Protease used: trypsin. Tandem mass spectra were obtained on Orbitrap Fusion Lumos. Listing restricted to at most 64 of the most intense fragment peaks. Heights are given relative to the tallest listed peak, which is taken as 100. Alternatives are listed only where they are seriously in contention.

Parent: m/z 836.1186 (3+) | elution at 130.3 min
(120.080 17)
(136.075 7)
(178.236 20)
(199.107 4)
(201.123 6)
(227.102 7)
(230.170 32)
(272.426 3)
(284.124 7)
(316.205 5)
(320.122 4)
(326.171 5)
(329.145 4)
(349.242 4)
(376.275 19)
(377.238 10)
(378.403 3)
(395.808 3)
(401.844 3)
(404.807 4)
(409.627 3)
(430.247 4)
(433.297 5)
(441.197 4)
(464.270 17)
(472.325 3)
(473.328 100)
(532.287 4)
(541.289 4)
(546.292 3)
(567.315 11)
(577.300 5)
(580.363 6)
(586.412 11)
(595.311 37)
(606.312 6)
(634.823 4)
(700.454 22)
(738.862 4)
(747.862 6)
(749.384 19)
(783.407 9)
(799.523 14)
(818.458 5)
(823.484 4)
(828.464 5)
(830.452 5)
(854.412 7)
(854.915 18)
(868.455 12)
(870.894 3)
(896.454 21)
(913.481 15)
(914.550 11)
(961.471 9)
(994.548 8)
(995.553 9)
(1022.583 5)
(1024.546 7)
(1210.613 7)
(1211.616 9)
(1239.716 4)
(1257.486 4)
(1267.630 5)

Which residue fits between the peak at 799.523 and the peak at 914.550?
The interval measures 115.027 and matches aspartate (D), residue mass 115.027.

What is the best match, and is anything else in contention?
FSMPGFK[TMT6plex]GEGPEVDVNLPK[TMT6plex]
ID confidence: 0.99
Also possible: none close

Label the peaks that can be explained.
| m/z | ion |
|---|---|
| 376.28 | y1 |
| 473.33 | y2 |
| 586.41 | y3 |
| 700.45 | y4 |
| 799.52 | y5 |
| 914.55 | y6 |
| 1239.72 | y9 |
| 1022.58 | y15 2+ |
| 1024.55 | b7 |
| 541.29 | b8 2+ |
| 1210.61 | b9 |
| 1267.63 | b10 |
| 854.41 | b14 2+ |
| 532.29 | b8-H2O 2+ |
| 284.12 | EGP internal |
| 326.17 | PEV internal |
| 329.15 | DVN internal |
| 441.20 | PEVD internal |
| 120.08 | imm F |
| 230.17 | cleaved tag |
| 1211.62 | b9 isotope |

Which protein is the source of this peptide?
AHNAK nucleoprotein (AHNAK, A0ABI8ARF9), residues 1439 to 1457.

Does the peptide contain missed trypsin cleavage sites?
1 missed: after K7.

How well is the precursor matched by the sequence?
With a calculated m/z of 836.1187, the error comes to -0.1 ppm.

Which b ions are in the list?
b7, b8, b9, b10 and b14.